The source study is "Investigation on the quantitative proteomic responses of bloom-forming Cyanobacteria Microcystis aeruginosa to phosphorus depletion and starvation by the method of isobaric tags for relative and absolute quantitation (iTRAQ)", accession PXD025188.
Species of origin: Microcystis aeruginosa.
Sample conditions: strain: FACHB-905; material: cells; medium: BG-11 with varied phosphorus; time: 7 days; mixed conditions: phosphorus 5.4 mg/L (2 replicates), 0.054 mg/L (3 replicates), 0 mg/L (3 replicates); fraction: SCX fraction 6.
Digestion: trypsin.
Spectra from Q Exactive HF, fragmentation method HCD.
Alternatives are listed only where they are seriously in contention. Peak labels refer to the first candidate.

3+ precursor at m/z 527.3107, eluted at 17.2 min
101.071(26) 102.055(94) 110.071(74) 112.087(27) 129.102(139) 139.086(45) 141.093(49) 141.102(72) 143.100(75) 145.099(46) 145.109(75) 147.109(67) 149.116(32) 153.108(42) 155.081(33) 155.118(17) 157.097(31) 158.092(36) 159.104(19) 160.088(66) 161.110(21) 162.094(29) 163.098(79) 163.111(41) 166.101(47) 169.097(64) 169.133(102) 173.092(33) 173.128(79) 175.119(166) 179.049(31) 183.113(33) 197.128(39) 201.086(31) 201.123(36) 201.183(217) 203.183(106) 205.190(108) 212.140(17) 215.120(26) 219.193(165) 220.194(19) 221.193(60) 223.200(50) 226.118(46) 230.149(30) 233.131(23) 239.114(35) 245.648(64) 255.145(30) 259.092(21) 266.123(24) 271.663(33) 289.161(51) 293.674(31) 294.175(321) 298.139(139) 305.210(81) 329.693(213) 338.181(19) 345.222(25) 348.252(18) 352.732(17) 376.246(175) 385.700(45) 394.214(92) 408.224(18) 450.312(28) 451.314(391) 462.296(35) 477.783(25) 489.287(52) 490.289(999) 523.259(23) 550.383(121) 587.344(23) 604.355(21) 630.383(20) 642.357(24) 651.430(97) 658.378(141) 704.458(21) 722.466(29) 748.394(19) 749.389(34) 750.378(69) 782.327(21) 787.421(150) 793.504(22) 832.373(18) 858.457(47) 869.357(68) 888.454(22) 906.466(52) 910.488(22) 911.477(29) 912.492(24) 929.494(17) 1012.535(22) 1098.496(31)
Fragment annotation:
102.055 → immonium E
298.139 → internal PAE
305.210 → intact tag
348.252 → a1
352.732 → y4-18^2+
376.246 → b1
451.314 → y1
462.296 → a2
490.289 → b2
550.383 → y2
587.344 → b3
630.383 → a4
651.430 → y3
658.378 → b4
704.458 → y4-18
722.466 → y4
787.421 → b5
793.504 → y5
858.457 → b6
911.477 → b7-18
929.494 → b7
1012.535 → b8-18
Top hit: (+304.21)-ANPAEAATVK(+304.21)
Conf.: 99%
Formula: C55[13C]14H118N18[15N]2O21 | Calculated mass: 1578.9191 Da | Error: -5.6 ppm | Cleavages seen: 9 of 9 | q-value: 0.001 | Protein: Tic22-like protein (MAE_38380, B0JPT6) | Position in protein: 173-182 | Species: Microcystis aeruginosa | Order taken from the database: none